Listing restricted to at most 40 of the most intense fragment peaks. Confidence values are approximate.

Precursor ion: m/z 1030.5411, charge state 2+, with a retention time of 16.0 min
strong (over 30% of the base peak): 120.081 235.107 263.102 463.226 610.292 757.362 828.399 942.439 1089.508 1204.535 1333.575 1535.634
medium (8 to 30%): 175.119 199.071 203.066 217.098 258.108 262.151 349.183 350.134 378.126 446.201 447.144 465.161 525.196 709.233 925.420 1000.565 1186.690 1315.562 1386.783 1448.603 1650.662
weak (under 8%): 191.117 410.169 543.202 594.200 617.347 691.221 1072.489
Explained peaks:
  617.347 y5+
  1000.565 y9+
  1386.783 y13+
  258.108 b2+ +QE
  543.202 b5-H2O+
Shortlist:
#1 QESSEISLSVGQVVDIIEK, probability 0.90
Chemical formula: C88H150N22O34; Theoretical neutral mass: 2059.0685 Da; Cleavages seen: 4 of 18; Measured neutral mass: 2059.068 Da

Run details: Digestion enzyme: trypsin. Instrument used: Orbitrap Fusion Lumos.